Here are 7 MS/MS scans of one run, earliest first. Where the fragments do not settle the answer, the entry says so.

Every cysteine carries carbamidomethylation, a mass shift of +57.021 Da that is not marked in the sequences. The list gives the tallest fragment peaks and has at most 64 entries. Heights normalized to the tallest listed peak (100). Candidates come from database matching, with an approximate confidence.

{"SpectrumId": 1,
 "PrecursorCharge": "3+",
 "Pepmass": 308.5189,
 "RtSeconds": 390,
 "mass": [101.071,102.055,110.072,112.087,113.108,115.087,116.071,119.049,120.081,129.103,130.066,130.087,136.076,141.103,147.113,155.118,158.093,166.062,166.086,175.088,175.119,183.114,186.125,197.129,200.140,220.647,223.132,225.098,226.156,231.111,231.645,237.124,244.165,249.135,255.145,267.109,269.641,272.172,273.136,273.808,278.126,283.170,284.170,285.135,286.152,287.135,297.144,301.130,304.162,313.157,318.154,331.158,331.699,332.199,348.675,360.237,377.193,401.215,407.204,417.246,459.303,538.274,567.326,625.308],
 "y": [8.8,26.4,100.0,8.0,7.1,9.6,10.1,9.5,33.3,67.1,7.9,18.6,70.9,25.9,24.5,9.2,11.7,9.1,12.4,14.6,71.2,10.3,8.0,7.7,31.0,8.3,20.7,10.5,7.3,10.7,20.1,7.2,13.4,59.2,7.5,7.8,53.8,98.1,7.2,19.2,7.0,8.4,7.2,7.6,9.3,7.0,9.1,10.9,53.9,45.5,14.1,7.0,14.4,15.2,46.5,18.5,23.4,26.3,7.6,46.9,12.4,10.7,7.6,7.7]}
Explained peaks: 101.07 [Imm-Q]; 102.06 [Imm-E]; 110.07 [Imm-H]; 112.09 [Imm-R-NH3]; 158.09 [y1-NH3]; 175.12 [y1]; 249.14 [b2-NH3]; 286.15 [y2-H2O]; 287.14 [y2-NH3]; 304.16 [y2]; 377.19 [b3-NH3]; 417.25 [y3]
Assignment: KHQLLER
Confidence: 0.50
Alternatives: -

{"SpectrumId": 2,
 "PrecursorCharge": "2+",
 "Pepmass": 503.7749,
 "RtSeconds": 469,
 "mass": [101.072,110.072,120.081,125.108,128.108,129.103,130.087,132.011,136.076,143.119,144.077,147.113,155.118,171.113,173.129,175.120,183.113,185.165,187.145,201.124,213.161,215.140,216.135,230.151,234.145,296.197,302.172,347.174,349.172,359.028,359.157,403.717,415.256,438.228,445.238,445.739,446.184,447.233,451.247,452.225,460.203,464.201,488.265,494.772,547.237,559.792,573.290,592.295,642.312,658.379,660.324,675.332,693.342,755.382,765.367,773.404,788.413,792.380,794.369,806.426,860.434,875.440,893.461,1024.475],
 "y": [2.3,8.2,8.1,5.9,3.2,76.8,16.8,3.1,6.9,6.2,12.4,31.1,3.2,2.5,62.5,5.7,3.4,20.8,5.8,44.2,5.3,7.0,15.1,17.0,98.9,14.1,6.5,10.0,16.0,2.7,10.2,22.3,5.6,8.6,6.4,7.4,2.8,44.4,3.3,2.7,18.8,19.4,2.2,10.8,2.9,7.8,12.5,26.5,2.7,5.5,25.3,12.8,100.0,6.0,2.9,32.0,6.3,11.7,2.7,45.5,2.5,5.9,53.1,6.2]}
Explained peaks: 129.10 [y1-H2O]; 130.09 [y1-NH3]; 147.11 [y1]; 216.14 [y2-H2O]; 234.15 [y2]; 349.17 [y3]; 494.77 [p-H2O²⁺]; 658.38 [b5]; 765.37 [y6]; 773.40 [b6]; 860.43 [b7]
Assignment: KIWMVDSK
Confidence: 0.50
Alternatives: -

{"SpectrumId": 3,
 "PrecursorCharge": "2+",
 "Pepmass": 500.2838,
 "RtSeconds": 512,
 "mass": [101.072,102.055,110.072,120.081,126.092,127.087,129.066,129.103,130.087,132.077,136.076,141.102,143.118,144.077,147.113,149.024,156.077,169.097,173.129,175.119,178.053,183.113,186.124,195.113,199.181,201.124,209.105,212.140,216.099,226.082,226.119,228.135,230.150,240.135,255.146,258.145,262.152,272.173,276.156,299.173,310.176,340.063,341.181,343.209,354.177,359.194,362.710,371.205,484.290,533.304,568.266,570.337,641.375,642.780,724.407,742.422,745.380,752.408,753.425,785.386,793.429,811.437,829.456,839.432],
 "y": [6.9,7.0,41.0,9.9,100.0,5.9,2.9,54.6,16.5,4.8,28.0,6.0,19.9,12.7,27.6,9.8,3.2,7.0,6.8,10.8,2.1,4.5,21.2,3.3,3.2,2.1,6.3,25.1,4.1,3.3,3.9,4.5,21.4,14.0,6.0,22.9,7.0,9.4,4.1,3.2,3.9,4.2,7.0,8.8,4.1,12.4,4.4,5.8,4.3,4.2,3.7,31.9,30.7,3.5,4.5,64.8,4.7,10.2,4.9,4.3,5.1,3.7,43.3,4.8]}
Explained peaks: 101.07 [Imm-Q]; 110.07 [Imm-H]; 129.10 [y1-H2O]; 130.09 [y1-NH3]; 147.11 [y1]; 230.15 [a3]; 240.14 [b3-H2O]; 258.15 [b3]; 341.18 [b4-H2O]; 359.19 [b4]; 362.71 [y6-H2O²⁺]; 641.38 [y5]; 724.41 [y6-H2O]; 742.42 [y6]; 752.41 [b7]
Assignment: SGLTKHQTK
Confidence: 0.55
Alternatives: -

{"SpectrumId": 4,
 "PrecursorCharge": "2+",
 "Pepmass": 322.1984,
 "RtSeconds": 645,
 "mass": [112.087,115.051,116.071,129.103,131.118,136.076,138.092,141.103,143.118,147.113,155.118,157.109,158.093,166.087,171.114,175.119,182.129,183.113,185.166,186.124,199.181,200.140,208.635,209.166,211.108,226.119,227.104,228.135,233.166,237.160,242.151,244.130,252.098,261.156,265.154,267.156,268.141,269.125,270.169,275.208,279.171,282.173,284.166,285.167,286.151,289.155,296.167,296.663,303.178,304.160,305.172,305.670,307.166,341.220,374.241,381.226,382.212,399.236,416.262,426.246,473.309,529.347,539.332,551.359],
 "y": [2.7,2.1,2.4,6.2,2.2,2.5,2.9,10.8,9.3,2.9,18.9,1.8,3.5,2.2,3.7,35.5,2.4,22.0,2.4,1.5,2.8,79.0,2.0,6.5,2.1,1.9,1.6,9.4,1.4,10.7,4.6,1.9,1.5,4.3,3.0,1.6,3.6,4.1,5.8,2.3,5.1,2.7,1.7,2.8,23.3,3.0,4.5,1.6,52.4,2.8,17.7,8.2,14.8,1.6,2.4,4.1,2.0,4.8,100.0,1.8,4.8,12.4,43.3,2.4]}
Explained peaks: no assignments
Assignment: no peptide assigned

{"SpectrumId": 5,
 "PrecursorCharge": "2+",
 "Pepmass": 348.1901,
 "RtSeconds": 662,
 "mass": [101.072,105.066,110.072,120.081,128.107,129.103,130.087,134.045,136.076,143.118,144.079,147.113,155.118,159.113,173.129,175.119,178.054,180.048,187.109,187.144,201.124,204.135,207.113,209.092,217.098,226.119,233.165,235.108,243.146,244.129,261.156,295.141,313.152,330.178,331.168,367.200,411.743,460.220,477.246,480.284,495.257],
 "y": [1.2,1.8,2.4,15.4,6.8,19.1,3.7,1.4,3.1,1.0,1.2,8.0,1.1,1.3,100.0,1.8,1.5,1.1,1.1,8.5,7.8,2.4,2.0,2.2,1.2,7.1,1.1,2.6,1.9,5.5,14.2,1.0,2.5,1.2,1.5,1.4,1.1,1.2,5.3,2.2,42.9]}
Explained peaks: 129.10 [y1-H2O]; 130.09 [y1-NH3]; 136.08 [Imm-Y]; 147.11 [y1]; 173.13 [a2]; 187.11 [y2-NH3]; 201.12 [b2]; 204.14 [y2]; 367.20 [y3]; 495.26 [y5]
Assignment: TVAGYGK
Confidence: 0.55
Alternatives: -

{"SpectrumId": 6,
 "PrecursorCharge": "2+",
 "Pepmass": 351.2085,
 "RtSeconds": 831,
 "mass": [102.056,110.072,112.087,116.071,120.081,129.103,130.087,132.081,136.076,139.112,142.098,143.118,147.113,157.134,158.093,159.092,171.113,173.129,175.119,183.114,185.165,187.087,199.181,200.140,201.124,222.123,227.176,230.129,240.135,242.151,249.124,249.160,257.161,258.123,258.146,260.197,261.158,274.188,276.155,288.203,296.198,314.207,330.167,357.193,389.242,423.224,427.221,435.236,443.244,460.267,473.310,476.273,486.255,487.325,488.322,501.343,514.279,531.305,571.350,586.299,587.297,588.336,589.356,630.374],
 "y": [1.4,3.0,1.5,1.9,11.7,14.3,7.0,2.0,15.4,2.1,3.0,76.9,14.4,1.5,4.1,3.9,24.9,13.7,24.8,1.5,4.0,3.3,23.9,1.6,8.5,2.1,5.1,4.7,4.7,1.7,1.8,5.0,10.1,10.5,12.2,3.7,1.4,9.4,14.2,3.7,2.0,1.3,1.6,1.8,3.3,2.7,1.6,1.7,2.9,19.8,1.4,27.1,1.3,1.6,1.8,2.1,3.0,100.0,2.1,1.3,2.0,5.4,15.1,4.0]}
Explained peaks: 112.09 [Imm-R-NH3]; 129.10 [y1-H2O]; 130.09 [y1-NH3]; 143.12 [a2]; 147.11 [y1]; 171.11 [b2]; 261.16 [y3]; 514.28 [y6-NH3]; 531.31 [y6]; 630.37 [y7]
Assignment: AVRGGGGK
Confidence: 0.25
Alternatives: -

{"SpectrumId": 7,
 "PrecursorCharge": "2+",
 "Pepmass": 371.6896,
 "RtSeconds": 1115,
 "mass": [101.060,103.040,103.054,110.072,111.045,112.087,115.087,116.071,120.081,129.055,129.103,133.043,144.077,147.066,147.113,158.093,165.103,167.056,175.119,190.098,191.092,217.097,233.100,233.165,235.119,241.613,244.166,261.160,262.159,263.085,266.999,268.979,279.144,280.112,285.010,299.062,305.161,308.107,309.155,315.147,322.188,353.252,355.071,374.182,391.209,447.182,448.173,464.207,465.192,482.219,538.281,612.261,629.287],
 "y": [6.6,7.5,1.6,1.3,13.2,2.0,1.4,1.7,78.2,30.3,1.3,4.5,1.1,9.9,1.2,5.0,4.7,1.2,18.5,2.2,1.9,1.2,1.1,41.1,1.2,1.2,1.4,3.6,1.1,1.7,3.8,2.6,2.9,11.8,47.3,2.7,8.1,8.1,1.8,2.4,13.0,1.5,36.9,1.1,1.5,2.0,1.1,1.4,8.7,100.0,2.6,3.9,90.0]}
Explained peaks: no assignments
Assignment: no confident match

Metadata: Proteins were cut into peptides with trypsin. Data acquired on Q Exactive Plus.